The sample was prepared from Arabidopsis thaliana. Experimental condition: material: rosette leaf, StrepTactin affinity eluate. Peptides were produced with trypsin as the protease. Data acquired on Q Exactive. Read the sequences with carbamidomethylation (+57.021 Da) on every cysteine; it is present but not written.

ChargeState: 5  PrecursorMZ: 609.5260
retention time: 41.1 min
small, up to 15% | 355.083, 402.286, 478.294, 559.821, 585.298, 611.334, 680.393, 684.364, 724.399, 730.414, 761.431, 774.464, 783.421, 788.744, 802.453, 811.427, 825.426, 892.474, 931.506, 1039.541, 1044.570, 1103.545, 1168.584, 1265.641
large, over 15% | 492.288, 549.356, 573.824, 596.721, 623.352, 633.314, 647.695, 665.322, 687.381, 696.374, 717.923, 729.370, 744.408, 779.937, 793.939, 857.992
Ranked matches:
1. SRRDILLEYVQNVKPEFM(ox)EMFVKR | 75%
2. SRRDILLEYVQNVKPEFMEM(ox)FVKR | 25%
Precursor neutral mass: 3042.594 Da
Fragment ions, assuming the first:
402.286: y3+
492.288: b8++
549.356: y4+
573.824: b9++
611.334: b5-NH3+
623.352: b10++
647.695: b16+++
665.322: y10++
680.393: y5+
687.381: b11++
729.370: y11++
744.408: b12++
788.744: b19+++
793.939: b13++
857.992: b14++
892.474: y7-CH4SO+
1039.541: y8-CH4SO+
1044.570: b17++
1103.545: y8+
1168.584: y9-CH4SO+
1265.641: y10-CH4SO+